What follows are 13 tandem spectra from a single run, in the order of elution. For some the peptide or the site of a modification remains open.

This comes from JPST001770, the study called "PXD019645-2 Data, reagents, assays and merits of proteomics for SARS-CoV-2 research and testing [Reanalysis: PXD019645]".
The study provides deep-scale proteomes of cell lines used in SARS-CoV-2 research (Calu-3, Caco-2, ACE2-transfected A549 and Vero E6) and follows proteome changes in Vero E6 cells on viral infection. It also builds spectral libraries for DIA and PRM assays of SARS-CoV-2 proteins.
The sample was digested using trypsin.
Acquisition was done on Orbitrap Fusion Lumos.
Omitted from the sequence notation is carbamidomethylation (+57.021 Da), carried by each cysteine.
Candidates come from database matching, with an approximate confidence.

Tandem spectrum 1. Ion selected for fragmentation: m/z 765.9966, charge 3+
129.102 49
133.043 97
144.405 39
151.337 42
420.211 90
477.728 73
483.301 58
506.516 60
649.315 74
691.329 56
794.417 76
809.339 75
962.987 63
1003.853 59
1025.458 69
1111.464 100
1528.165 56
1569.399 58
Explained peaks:
m/z 420.21: y4
m/z 649.32: y6
m/z 809.34: y7
m/z 1111.46: y10
m/z 794.42: b7
m/z 477.73: b8^2+
m/z 129.10: y1-H2O
m/z 133.04: imm. C(cam)
Assignment: KVEHQTACACSSQCTQGSEK (0.90)
Theoretical neutral mass: 2294.9678 Da; Error: +0.1 ppm; Cleavages seen: 6 of 19; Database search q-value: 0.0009; Precursor neutral mass: 2294.968 Da

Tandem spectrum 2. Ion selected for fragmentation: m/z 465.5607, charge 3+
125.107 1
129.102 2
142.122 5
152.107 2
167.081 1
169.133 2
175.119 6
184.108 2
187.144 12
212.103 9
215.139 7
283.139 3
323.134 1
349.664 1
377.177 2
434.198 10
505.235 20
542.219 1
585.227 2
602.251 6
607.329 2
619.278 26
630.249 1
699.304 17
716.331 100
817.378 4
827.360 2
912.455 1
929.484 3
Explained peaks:
m/z 175.12: y1
m/z 607.33: y5
m/z 167.08: b2-H2O
Assignment: SPEASASASPHTPR (0.60); alternatively something unlisted (0.40)
Precursor neutral mass: 1393.660 Da
Likely co-fragmented peptide: LTPNAGSDR [z=2] - b2 215.14, y3 377.18, y4 434.20, y5 505.24, y6 619.28, y7 716.33, y8 817.38

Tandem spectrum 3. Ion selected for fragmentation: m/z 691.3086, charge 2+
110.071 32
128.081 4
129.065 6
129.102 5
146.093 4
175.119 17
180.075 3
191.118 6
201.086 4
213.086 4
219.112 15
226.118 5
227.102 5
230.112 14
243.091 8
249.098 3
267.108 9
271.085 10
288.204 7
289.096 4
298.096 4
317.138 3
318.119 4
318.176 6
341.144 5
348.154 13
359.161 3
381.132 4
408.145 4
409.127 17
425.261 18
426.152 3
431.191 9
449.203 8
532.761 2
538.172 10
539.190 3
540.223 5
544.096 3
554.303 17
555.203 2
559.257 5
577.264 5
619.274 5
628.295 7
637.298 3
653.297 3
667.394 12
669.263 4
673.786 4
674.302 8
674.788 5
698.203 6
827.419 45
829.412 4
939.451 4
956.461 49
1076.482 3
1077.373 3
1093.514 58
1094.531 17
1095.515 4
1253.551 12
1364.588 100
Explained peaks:
m/z 175.12: y1
m/z 288.20: y2
m/z 425.26: y3
m/z 554.30: y4
m/z 667.39: y5
m/z 827.42: y6
m/z 956.46: y7
m/z 1093.51: y8
m/z 1253.55: y9
m/z 289.10: b2
m/z 426.15: b3
m/z 555.20: b4
m/z 1076.48: y8-NH3
m/z 271.09: b2-H2O
m/z 408.15: b3-H2O
m/z 409.13: b3-NH3
m/z 538.17: b4-NH3
m/z 698.20: b5-NH3
m/z 1077.37: b8-NH3
m/z 539.19: b8-NH3^2+
m/z 249.10: internal HE-H2O
m/z 267.11: internal HE
m/z 298.10: internal CH
m/z 540.22: internal HECI
m/z 110.07: imm. H
Assignment: QCHECIEHIR (0.99)
Theoretical neutral mass: 1380.6027 Da; Error: -0.0 ppm; Cleavages seen: 9 of 9; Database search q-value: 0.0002; Precursor neutral mass: 1380.603 Da

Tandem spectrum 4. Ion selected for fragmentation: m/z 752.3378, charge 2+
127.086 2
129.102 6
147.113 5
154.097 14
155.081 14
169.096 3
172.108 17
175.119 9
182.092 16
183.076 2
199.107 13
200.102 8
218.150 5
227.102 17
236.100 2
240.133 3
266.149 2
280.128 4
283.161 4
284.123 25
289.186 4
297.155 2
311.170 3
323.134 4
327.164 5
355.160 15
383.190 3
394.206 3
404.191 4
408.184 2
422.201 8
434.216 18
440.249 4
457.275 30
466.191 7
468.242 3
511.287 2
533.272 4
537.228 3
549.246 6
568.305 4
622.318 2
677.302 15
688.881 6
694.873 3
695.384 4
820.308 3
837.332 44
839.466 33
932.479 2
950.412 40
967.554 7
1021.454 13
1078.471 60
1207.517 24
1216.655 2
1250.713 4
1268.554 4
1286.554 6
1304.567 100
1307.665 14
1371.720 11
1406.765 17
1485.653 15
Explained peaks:
m/z 175.12: y1
m/z 434.22: y3
m/z 549.25: y4
m/z 677.30: y5
m/z 837.33: y6
m/z 950.41: y7
m/z 1021.45: y8
m/z 1078.47: y9
m/z 1207.52: y10
m/z 1304.57: y11
m/z 200.10: b2
m/z 297.16: b3
m/z 820.31: y6-NH3
m/z 1286.55: y11-H2O
m/z 182.09: b2-H2O
m/z 183.08: b2-NH3
m/z 280.13: b3-NH3
m/z 408.18: b4-H2O
m/z 466.19: b5-NH3
m/z 537.23: b6-NH3
m/z 172.11: a2
m/z 169.10: internal AP
m/z 199.11: internal PE-CO
m/z 227.10: internal PE
m/z 284.12: internal PEG
m/z 355.16: internal APEG
m/z 468.24: internal PEGAL
Assignment: QAPEGALCQDCVR (0.99)
Theoretical neutral mass: 1502.6606 Da; Error: +0.3 ppm; Cleavages seen: 10 of 12; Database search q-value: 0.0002; Precursor neutral mass: 1502.661 Da

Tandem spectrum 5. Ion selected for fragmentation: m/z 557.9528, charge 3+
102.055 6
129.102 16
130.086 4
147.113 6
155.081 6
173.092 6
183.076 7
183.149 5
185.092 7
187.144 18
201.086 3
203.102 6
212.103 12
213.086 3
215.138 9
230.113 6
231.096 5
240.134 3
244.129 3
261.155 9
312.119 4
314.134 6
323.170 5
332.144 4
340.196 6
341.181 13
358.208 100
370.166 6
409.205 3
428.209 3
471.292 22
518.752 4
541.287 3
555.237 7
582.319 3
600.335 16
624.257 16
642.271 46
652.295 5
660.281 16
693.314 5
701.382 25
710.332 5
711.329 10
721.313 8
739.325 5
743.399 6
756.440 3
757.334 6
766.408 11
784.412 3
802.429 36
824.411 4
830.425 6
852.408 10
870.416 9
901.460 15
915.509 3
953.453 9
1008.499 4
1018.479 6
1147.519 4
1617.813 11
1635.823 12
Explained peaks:
m/z 147.11: y1
m/z 261.16: y2
m/z 358.21: y3
m/z 471.29: y4
m/z 600.34: y5
m/z 701.38: y6
m/z 802.43: y7
m/z 915.51: y8
m/z 201.09: b2
m/z 660.28: b6
m/z 757.33: b7
m/z 870.42: b8
m/z 129.10: y1-H2O
m/z 130.09: y1-NH3
m/z 244.13: y2-NH3
m/z 340.20: y3-H2O
m/z 341.18: y3-NH3
m/z 582.32: y5-H2O
m/z 784.41: y7-H2O
m/z 183.08: b2-H2O
m/z 312.12: b3-H2O
m/z 555.24: b5-H2O
m/z 642.27: b6-H2O
m/z 739.33: b7-H2O
m/z 370.17: b7-H2O^2+
m/z 852.41: b8-H2O
m/z 953.45: b9-H2O
m/z 102.06: a1
m/z 173.09: a2
m/z 185.09: internal SP
m/z 187.14: internal LT-CO
m/z 203.10: internal TT
m/z 212.10: internal PN
m/z 213.09: internal TE-H2O
m/z 215.14: internal LT
m/z 231.10: internal TE
m/z 314.13: internal TTE-H2O
m/z 332.14: internal TTE
m/z 428.21: internal KDSP
Assignment: EAEKDSPLTTEIPNK (0.99)
Theoretical neutral mass: 1670.8363 Da; Error: +0.2 ppm; Cleavages seen: 10 of 14; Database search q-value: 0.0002; Precursor neutral mass: 1670.837 Da

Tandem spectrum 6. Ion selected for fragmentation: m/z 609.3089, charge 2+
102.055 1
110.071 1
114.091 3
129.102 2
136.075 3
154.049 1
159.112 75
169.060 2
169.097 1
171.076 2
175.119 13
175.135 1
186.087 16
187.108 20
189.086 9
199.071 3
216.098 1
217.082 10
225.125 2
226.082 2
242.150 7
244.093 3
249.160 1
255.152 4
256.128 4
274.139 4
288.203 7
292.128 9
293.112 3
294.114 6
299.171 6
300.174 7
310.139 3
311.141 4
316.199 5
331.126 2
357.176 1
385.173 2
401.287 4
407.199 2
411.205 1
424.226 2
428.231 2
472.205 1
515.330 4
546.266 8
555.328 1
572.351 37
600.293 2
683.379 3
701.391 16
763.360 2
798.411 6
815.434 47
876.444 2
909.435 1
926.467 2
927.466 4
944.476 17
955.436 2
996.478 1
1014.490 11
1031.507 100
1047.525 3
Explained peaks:
m/z 175.12: y1
m/z 288.20: y2
m/z 401.29: y3
m/z 515.33: y4
m/z 572.35: y5
m/z 701.39: y6
m/z 815.43: y7
m/z 944.48: y8
m/z 1031.51: y9
m/z 187.11: b2
m/z 274.14: b3
m/z 555.33: y5-NH3
m/z 683.38: y6-H2O
m/z 798.41: y7-NH3
m/z 926.47: y8-H2O
m/z 1014.49: y9-NH3
m/z 169.10: b2-H2O
m/z 256.13: b3-H2O
m/z 385.17: b4-H2O
m/z 159.11: a2
m/z 189.09: internal SE-CO
m/z 199.07: internal SE-H2O
m/z 216.10: internal EN-CO
m/z 217.08: internal SE
m/z 226.08: internal EN-H2O
m/z 244.09: internal EN
m/z 331.13: internal SEN
m/z 102.06: imm. E
Assignment: SVSENEGNLLR (0.99)
Theoretical neutral mass: 1216.6048 Da; Error: -1.3 ppm; Cleavages seen: 9 of 10; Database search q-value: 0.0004; Precursor neutral mass: 1216.603 Da

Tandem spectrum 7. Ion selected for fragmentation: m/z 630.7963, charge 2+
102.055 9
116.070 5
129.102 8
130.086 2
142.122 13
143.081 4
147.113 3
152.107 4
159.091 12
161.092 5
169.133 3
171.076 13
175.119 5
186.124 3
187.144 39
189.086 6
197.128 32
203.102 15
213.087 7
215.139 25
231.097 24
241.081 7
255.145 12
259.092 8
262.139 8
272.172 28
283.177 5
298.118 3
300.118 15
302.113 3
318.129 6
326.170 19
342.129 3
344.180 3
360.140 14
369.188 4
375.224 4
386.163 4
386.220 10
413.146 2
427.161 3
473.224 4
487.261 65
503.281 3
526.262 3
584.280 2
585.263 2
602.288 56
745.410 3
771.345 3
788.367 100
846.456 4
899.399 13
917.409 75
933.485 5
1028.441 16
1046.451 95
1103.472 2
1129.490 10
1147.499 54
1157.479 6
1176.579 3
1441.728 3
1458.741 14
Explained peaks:
m/z 175.12: y1
m/z 272.17: y2
m/z 487.26: y4
m/z 602.29: y5
m/z 788.37: y6
m/z 917.41: y7
m/z 1046.45: y8
m/z 1147.50: y9
m/z 215.14: b2
m/z 344.18: b3
m/z 473.22: b4
m/z 255.15: y2-NH3
m/z 369.19: y3-NH3
m/z 584.28: y5-H2O
m/z 585.26: y5-NH3
m/z 771.35: y6-NH3
m/z 899.40: y7-H2O
m/z 1028.44: y8-H2O
m/z 1129.49: y9-H2O
m/z 197.13: b2-H2O
m/z 326.17: b3-H2O
m/z 187.14: a2
m/z 203.10: internal TE-CO
m/z 213.09: internal TE-H2O
m/z 231.10: internal TE
m/z 241.08: internal EE-H2O
m/z 259.09: internal EE
m/z 302.11: internal WD
m/z 342.13: internal TEE-H2O
m/z 360.14: internal TEE
m/z 102.06: imm. E
m/z 159.09: imm. W
Assignment: ITEEWDTNPR (0.99)
Theoretical neutral mass: 1259.5782 Da; Error: -0.1 ppm; Cleavages seen: 8 of 9; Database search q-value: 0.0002; Precursor neutral mass: 1259.578 Da
Likely co-fragmented peptide: STELPGKNESTIEQIDK [z=3] - y1 147.11, b2 189.09, y2 262.14, b3 318.13, y3 375.22, y4 503.28, y6 745.41, y7 846.46, y8 933.49, y10 1176.58, y13 1458.74

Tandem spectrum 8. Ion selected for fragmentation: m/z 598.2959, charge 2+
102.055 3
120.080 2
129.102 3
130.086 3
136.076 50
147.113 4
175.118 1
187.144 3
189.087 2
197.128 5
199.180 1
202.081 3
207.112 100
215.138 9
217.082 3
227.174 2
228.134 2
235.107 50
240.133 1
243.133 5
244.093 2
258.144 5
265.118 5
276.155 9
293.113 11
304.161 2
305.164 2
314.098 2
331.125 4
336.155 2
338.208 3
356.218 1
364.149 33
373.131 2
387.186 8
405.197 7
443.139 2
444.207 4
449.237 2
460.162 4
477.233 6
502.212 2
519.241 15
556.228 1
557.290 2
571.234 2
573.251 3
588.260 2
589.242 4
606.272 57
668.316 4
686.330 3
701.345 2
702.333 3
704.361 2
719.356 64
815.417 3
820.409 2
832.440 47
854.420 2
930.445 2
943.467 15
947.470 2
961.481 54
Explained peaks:
m/z 147.11: y1
m/z 276.16: y2
m/z 405.20: y3
m/z 519.24: y4
m/z 606.27: y5
m/z 719.36: y6
m/z 832.44: y7
m/z 961.48: y8
m/z 235.11: b2
m/z 364.15: b3
m/z 477.23: b4
m/z 129.10: y1-H2O
m/z 130.09: y1-NH3
m/z 258.14: y2-H2O
m/z 387.19: y3-H2O
m/z 502.21: y4-NH3
m/z 588.26: y5-H2O
m/z 589.24: y5-NH3
m/z 701.35: y6-H2O
m/z 702.33: y6-NH3
m/z 815.42: y7-NH3
m/z 943.47: y8-H2O
m/z 207.11: a2
m/z 336.16: a3
m/z 449.24: a4
m/z 199.18: internal IL-CO
m/z 202.08: internal SN
m/z 215.14: internal EI-CO
m/z 227.17: internal IL
m/z 243.13: internal EI
m/z 244.09: internal NE
m/z 265.12: internal YE-CO
m/z 293.11: internal YE
m/z 331.13: internal SNE
m/z 338.21: internal EIL-H2O
m/z 356.22: internal EIL
m/z 444.21: internal LSNE
m/z 102.06: imm. E
m/z 136.08: imm. Y
Assignment: AYEILSNEEK (0.99)
Theoretical neutral mass: 1194.5768 Da; Error: +0.3 ppm; Cleavages seen: 8 of 9; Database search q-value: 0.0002; Precursor neutral mass: 1194.577 Da

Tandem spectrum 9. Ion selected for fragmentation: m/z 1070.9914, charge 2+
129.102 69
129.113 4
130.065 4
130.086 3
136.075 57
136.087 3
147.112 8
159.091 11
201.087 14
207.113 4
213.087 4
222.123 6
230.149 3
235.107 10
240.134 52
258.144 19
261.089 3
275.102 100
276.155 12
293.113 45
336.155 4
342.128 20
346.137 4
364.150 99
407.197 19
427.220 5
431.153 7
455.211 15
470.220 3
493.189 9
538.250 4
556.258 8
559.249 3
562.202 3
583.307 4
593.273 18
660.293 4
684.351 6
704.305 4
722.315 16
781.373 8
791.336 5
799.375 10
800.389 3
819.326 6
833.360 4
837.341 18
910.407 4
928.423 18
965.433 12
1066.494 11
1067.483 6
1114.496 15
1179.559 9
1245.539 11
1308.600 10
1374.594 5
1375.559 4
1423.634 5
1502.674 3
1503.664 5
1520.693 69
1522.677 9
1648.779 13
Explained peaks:
m/z 147.11: y1
m/z 276.16: y2
m/z 407.20: y3
m/z 593.27: y4
m/z 722.32: y5
m/z 837.34: y6
m/z 965.43: y7
m/z 1066.49: y8
m/z 1179.56: y9
m/z 1308.60: y10
m/z 1423.63: y11
m/z 1520.69: y12
m/z 1648.78: y13
m/z 293.11: b2
m/z 364.15: b3
m/z 493.19: b4
m/z 833.36: b7
m/z 538.25: b9^2+
m/z 129.10: y1-H2O
m/z 130.09: y1-NH3
m/z 258.14: y2-H2O
m/z 704.31: y5-H2O
m/z 819.33: y6-H2O
m/z 1502.67: y12-H2O
m/z 1503.66: y12-NH3
m/z 275.10: b2-H2O
m/z 346.14: b3-H2O
m/z 336.16: a3
m/z 201.09: internal AE
m/z 207.11: internal YA-CO
m/z 213.09: internal PD
m/z 230.15: internal TK
m/z 235.11: internal YA
m/z 261.09: internal ME
m/z 342.13: internal PDE
m/z 431.15: internal DEW
m/z 455.21: internal PDEI
m/z 470.22: internal EKPD
m/z 556.26: internal PDEIT
m/z 559.25: internal KDEW
m/z 684.35: internal PDEITK
m/z 136.08: imm. Y
m/z 159.09: imm. W
Assignment: (+42.01)-SYAEKPDEITKDEWMEK (0.99)
Theoretical neutral mass: 2139.9671 Da; Error: +0.6 ppm; Cleavages seen: 15 of 16; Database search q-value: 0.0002; Precursor neutral mass: 2139.968 Da

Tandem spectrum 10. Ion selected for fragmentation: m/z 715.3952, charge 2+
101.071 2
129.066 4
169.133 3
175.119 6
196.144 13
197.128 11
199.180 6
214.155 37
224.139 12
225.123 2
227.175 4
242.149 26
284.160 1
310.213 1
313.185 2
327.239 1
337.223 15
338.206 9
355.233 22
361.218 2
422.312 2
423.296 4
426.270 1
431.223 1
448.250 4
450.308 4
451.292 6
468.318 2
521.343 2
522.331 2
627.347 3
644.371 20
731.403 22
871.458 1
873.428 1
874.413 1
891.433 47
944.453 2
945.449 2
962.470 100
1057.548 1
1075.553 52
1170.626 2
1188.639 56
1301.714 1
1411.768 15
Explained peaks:
m/z 175.12: y1
m/z 361.22: y3
m/z 448.25: y4
m/z 644.37: y6
m/z 731.40: y7
m/z 891.43: y8
m/z 962.47: y9
m/z 1075.55: y10
m/z 1188.64: y11
m/z 1301.71: y12
m/z 242.15: b2
m/z 355.23: b3
m/z 468.32: b4
m/z 431.22: y4-NH3
m/z 627.35: y6-NH3
m/z 873.43: y8-H2O
m/z 874.41: y8-NH3
m/z 944.45: y9-H2O
m/z 945.45: y9-NH3
m/z 1057.55: y10-H2O
m/z 1170.63: y11-H2O
m/z 224.14: b2-H2O
m/z 225.12: b2-NH3
m/z 337.22: b3-H2O
m/z 338.21: b3-NH3
m/z 450.31: b4-H2O
m/z 451.29: b4-NH3
m/z 521.34: b5-H2O
m/z 522.33: b5-NH3
m/z 101.07: a1
m/z 214.16: a2
m/z 327.24: a3
m/z 169.13: internal PV-CO
m/z 197.13: internal PV
m/z 199.18: internal IL-CO
m/z 227.18: internal IL
m/z 284.16: internal SPV
Assignment: QILIACSPVSSVR (0.99)
Theoretical neutral mass: 1428.7759 Da; Error: -0.0 ppm; Cleavages seen: 10 of 12; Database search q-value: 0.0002; Precursor neutral mass: 1428.776 Da

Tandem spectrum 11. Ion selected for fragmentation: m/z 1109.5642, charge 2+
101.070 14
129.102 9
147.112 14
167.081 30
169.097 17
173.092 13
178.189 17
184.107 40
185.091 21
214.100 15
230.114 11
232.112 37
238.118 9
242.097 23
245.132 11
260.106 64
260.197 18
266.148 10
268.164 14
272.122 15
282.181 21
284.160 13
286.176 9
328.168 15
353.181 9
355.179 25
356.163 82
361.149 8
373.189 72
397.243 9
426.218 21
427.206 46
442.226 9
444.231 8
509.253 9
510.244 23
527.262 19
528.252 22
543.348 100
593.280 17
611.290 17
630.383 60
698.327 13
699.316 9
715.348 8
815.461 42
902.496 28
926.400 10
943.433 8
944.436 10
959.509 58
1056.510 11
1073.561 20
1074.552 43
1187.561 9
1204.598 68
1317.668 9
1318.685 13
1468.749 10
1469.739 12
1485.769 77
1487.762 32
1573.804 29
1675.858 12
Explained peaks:
m/z 147.11: y1
m/z 260.20: y2
m/z 543.35: y5
m/z 630.38: y6
m/z 815.46: y8
m/z 902.50: y9
m/z 959.51: y10
m/z 1073.56: y11
m/z 1204.60: y12
m/z 1317.67: y13
m/z 1485.77: y15
m/z 260.11: b2
m/z 373.19: b3
m/z 444.23: b4
m/z 129.10: y1-H2O
m/z 1187.56: y12-NH3
m/z 1468.75: y15-NH3
m/z 242.10: b2-H2O
m/z 355.18: b3-H2O
m/z 356.16: b3-NH3
m/z 426.22: b4-H2O
m/z 427.21: b4-NH3
m/z 527.26: b5-H2O
m/z 528.25: b5-NH3
m/z 715.35: b7-H2O
m/z 101.07: a1
m/z 232.11: a2
m/z 167.08: internal SP-H2O
m/z 169.10: internal PA
m/z 173.09: internal AT
m/z 185.09: internal SP
m/z 245.13: internal ML
m/z 266.15: internal PSV-H2O
m/z 268.16: internal LAT-H2O
m/z 272.12: internal SPS
m/z 282.18: internal PAL
m/z 284.16: internal PSV
m/z 286.18: internal LAT
m/z 397.24: internal PSVL
Assignment: QMLATTSPALMNGSGQSPSVLK (0.99)
Theoretical neutral mass: 2217.1133 Da; Error: +0.2 ppm; Cleavages seen: 14 of 21; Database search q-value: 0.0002; Precursor neutral mass: 2217.114 Da

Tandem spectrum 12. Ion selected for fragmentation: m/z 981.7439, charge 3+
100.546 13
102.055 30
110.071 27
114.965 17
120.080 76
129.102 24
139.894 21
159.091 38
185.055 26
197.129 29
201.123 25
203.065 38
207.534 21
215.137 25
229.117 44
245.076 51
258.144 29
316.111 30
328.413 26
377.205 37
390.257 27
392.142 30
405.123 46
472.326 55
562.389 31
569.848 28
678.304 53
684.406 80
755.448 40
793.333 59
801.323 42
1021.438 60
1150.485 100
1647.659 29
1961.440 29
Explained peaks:
m/z 377.21: y3
m/z 678.30: y5
m/z 793.33: y6
m/z 1021.44: y8
m/z 1150.49: y9
m/z 203.07: b2
m/z 405.12: b4
m/z 129.10: y1-H2O
m/z 258.14: y2-H2O
m/z 185.06: b2-H2O
m/z 197.13: internal TL-H2O
m/z 201.12: internal DL-CO
m/z 215.14: internal TL
m/z 229.12: internal DL
m/z 245.08: internal DE
m/z 316.11: internal DEA
m/z 392.14: internal FED
m/z 102.06: imm. E
m/z 110.07: imm. H
m/z 120.08: imm. F
m/z 159.09: imm. W
Assignment: DSSDLQSSHCTLDEAFEDLDWDTEK (0.90)
Theoretical neutral mass: 2942.2036 Da; Error: +2.1 ppm; Cleavages seen: 7 of 24; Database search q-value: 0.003; Precursor neutral mass: 2942.210 Da

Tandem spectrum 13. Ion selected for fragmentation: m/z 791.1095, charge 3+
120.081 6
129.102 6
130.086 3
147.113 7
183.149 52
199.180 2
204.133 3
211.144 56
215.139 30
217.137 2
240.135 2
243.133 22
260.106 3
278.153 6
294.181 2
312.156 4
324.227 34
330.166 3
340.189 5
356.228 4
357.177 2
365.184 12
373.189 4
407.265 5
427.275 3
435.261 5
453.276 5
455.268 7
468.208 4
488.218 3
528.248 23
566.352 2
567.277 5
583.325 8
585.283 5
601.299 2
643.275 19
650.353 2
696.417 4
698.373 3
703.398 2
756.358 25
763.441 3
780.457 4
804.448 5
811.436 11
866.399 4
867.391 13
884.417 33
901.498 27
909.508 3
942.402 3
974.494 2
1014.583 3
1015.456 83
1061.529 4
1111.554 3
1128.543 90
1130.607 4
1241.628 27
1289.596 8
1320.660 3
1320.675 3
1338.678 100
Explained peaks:
m/z 147.11: y1
m/z 204.13: y2
m/z 703.40: y7
m/z 804.45: y8
m/z 901.50: y9
m/z 1014.58: y10
m/z 356.23: b3
m/z 453.28: b4
m/z 780.46: b7
m/z 129.10: y1-H2O
m/z 130.09: y1-NH3
m/z 240.14: b2-NH3
m/z 120.08: b2-H2O^2+
m/z 650.35: b6-NH3
m/z 763.44: b7-NH3
m/z 909.51: b8-H2O
m/z 455.27: b8-H2O^2+
Assignment: QKVPDVLFTTIDLPTDATVIGK (0.90)
Theoretical neutral mass: 2370.3046 Da; Error: +0.9 ppm; Cleavages seen: 9 of 21; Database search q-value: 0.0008; Precursor neutral mass: 2370.307 Da